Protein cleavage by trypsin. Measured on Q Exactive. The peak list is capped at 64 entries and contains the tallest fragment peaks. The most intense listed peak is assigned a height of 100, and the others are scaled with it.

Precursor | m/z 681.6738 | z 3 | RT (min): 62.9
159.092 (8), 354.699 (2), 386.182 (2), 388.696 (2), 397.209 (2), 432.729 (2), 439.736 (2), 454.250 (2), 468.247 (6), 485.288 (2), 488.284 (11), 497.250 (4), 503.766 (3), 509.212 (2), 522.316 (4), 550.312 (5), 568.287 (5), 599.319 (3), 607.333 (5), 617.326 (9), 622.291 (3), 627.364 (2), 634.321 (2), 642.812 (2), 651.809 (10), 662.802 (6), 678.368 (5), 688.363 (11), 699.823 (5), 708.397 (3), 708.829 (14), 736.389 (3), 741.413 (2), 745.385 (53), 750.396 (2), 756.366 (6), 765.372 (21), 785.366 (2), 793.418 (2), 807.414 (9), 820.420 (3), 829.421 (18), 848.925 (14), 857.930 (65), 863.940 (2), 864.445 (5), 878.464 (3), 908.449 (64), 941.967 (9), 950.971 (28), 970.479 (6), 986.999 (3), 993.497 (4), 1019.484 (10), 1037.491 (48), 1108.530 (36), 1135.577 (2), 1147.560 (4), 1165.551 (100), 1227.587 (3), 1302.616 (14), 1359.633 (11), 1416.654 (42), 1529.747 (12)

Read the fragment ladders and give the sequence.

Precursor at m/z 681.6738 and 3+, hence neutral mass 2042.000 Da.

The y ions, taken from the C-terminus, build up from water plus a proton (19.018):
y? 488.284: +469.266 = residues left unassigned
y? 617.326: +129.042 = E
y? 688.363: +71.037 = A
y? 745.385: +57.022 = G
y? 908.449: +163.064 = Y
y? 1037.491: +129.042 = E
y? 1108.530: +71.039 = A
y? 1165.551: +57.021 = G
y? 1302.616: +137.065 = H
y? 1359.633: +57.017 = G
y? 1416.654: +57.021 = G
y? 1529.747: +113.093 = L/I
Spacing between the final y ion and MH+: 513.26 = residues left unassigned

Beginning at a proton (1.007), read the b ions from the N-terminus:
b? 386.182: +385.175 = residues left unassigned
b? 627.364: +241.182 = tentatively K + L/I, order unknown
b? 741.413: +114.049 = possibly N, or G + G
b? 878.464: +137.051 = H
b? 1135.577: +257.113 = tentatively A + W, or E + Q, order unknown

Given the precursor mass, the b ion at 386.182 and the y ion at 1529.747 break bonds that are 128.09 apart: K

Partial sequence: {385.175}KLGGHGAEYGAE{469.266}. I and L are not distinguished.

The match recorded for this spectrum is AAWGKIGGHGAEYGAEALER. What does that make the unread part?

385.175: AAWG, 385.175 by calculation
469.266: ALER, 469.265 by calculation
Total: 2041.997 Da calculated, 2042.000 Da from the precursor.

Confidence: 0.99
Fragment ions:
159.092 → imm W
386.182 → b4
439.736 → b9 2+
468.247 → b10 2+
485.288 → int WGKI
488.284 → y4
497.250 → b5-NH3
503.766 → b11 2+
568.287 → b12 2+
599.319 → y5-H2O
617.326 → y5
627.364 → b6
651.809 → y12 2+
688.363 → y6
699.823 → y14-H2O 2+
708.829 → y14 2+
741.413 → b8
745.385 → y7
756.366 → y15-H2O 2+
765.372 → y15 2+
820.420 → y16-H2O 2+
829.421 → y16 2+
848.925 → y17-H2O 2+
857.930 → y17 2+
878.464 → b9
908.449 → y8
941.967 → y18-H2O 2+
950.971 → y18 2+
1019.484 → y9-H2O
1037.491 → y9
1108.530 → y10
1135.577 → b12
1165.551 → y11
1302.616 → y12
1359.633 → y13
1416.654 → y14
1529.747 → y15